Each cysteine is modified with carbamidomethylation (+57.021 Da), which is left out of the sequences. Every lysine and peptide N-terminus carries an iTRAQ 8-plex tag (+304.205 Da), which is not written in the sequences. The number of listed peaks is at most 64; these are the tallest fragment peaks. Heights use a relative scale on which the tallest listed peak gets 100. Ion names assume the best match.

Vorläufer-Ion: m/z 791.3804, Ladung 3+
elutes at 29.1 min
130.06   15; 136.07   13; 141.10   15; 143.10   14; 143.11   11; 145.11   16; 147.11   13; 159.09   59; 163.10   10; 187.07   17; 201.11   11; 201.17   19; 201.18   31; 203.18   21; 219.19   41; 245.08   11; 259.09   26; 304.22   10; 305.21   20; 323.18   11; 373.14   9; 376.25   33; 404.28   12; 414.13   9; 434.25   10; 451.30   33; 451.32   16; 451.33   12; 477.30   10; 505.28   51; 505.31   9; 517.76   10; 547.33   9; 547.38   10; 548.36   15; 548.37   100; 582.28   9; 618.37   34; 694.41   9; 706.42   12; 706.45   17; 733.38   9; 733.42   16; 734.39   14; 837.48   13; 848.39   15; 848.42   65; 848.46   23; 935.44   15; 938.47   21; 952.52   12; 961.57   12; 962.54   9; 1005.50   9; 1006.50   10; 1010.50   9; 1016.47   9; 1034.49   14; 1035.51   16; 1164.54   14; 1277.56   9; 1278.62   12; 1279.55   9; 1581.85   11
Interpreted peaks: 451.32 is y1 | 548.37 is y2 | 706.45 is y4 | 837.48 is y5 | 952.52 is y6 | 376.25 is b1 | 618.37 is b3 | 733.42 is b4 | 848.42 is b5 | 1006.50 is y7-NH3 | 477.30 is a2 | 373.14 is int(DAAD) | 159.09 is immonium W
Potential peptides: {"AELDDWEDAADMSAPK": 0.99}
Chemical formula: C88[13C]14H158N24[15N]2O36S
Calculated mass: 2371.1463 Da
Share of listed intensity explained: 34%
Cleavages seen: 9 of 15
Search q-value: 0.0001
Source protein: Eukaryotic translation initiation factor 4G (Ahy_A06g029973, A0A445CUT3)
Position in protein: 948-963
Observed mass: 2371.119 Da

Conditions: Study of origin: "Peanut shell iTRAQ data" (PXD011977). This one is from Arachis hypogaea. Sample conditions: run type: fraction series; material: shell; extract: high-pH reversed-phase peptide fraction; itraq channels: mixed treatment conditions. Proteins were proteolysed with trypsin. The experiment used TripleTOF 5600 as its mass spectrometer.